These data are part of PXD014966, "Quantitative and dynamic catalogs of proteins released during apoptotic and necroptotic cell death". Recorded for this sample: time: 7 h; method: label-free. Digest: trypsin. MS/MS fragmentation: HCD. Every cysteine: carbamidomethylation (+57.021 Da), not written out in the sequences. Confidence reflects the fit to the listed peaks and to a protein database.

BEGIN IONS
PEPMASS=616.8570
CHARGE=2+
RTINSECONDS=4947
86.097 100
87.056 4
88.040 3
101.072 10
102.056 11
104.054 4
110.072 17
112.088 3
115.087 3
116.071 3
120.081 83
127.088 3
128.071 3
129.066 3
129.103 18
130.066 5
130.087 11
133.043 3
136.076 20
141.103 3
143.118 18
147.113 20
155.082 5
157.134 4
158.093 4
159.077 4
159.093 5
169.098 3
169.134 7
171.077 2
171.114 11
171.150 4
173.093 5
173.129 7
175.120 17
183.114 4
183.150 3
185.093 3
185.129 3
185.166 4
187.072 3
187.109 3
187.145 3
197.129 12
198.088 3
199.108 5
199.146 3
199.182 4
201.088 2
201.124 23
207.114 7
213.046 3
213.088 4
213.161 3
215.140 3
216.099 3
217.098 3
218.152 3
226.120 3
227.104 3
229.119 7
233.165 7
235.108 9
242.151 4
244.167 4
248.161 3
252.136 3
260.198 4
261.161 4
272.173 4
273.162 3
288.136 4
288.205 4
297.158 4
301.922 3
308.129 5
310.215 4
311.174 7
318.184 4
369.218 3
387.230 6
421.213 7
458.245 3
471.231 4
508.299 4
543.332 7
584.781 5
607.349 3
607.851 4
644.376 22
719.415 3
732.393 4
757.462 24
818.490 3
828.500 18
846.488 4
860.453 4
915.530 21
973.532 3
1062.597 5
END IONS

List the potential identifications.
GLFSAITRPTAV
Estimated probability: 90%

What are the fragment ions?
- 86.097: imm L/I
- 112.088: imm R-NH3
- 120.081: imm F
- 143.118: a(2)
- 155.082: internal TA-H2O
- 157.134: internal AI-CO
- 159.077: internal SA
- 171.114: b(2)
- 173.093: internal TA
- 185.129: internal AI
- 187.145: internal IT-CO
- 197.129: internal IT-H2O
- 199.108: internal PT
- 207.114: internal FS-CO
- 215.140: internal IT
- 217.098: internal FS-H2O
- 233.165: internal LF-CO
- 235.108: internal FS
- 261.161: internal LF
- 318.184: b(3)
- 369.218: y(4)-H2O
- 387.230: y(4)
- 458.245: b(5)-H2O
- 543.332: y(5)
- 607.851: parent-H2O++
- 644.376: y(6)
- 757.462: y(7)
- 818.490: a(8)
- 828.500: y(8)
- 846.488: b(8)
- 915.530: y(9)
- 1062.597: y(10)

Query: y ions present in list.
y4, y5, y6, y7, y8, y9 and y10.